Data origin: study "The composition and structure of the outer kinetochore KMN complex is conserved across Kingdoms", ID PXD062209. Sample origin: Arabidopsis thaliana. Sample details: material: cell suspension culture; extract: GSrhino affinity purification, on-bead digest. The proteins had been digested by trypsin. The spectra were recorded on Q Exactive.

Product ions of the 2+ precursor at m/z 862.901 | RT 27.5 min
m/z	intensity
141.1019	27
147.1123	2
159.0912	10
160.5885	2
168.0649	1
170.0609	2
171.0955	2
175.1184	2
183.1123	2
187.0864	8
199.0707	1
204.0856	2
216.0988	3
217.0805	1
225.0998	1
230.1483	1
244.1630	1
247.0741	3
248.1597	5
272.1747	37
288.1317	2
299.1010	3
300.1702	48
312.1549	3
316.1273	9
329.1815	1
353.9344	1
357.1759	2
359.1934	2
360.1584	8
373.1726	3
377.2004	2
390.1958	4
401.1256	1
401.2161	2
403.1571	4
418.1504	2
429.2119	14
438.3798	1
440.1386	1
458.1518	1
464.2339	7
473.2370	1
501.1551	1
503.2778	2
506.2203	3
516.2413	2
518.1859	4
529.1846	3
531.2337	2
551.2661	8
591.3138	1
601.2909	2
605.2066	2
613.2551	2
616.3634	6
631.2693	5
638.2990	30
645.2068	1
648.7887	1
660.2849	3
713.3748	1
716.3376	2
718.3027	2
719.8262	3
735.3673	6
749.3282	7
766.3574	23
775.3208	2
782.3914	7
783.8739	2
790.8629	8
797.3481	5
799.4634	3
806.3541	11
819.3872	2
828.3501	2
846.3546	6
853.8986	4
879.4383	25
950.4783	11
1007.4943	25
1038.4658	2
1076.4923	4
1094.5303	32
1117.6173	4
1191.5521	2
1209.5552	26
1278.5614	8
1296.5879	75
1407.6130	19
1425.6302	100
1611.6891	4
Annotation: 147.1123 [y1 +K]; 248.1597 [y2 +T]; 377.2004 [y3 +E]; 464.2339 [y4 +S]; 551.2661 [y5 +S]; 638.2990 [y6 +S]; 766.3574 [y7 +Q]; 879.4383 [y8 +L]; 950.4783 [y9 +A]; 1007.4943 [y10 +G]; 1094.5303 [y11 +S]; 1209.5552 [y12 +D]; 1296.5879 [y13 +S]; 1425.6302 [y14 +E]; 806.3541 [y15^2 +W]; 300.1702 [b2 +IW]; 429.2119 [b3 +E]; 516.2413 [b4 +S]; 631.2693 [b5 +D]; 718.3027 [b6 +S]; 775.3208 [b7 +G]; 846.3546 [b8 +A]; 230.1483 [y2-18]; 359.1934 [y3-18]; 749.3282 [y7-17]; 1191.5521 [y12-18]; 1407.6130 [y14-18]; 797.3481 [y15-18^2]; 613.2551 [b5-18]; 828.3501 [b8-18]; 272.1747 [a2]; 401.2161 [a3]; 853.8986 [parent-18^2]; 199.0707 [internal ES-18]; 216.0988 [internal QS]; 217.0805 [internal ES]; 288.1317 [internal WE-28]; 316.1273 [internal WE]; 329.1815 [internal LQS]; 403.1571 [internal WES]; 518.1859 [internal WESD]; 159.0912 [W immonium]
Top candidate: IWESDSGALQSSSETK
Certainty: 0.99
Lower-ranked matches: -
PTMs: none
Monoisotopic mass: 1723.7901 Da
Explained intensity: 77%
Bond coverage: 15 of 15
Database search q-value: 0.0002
Observed mass: 1723.787 Da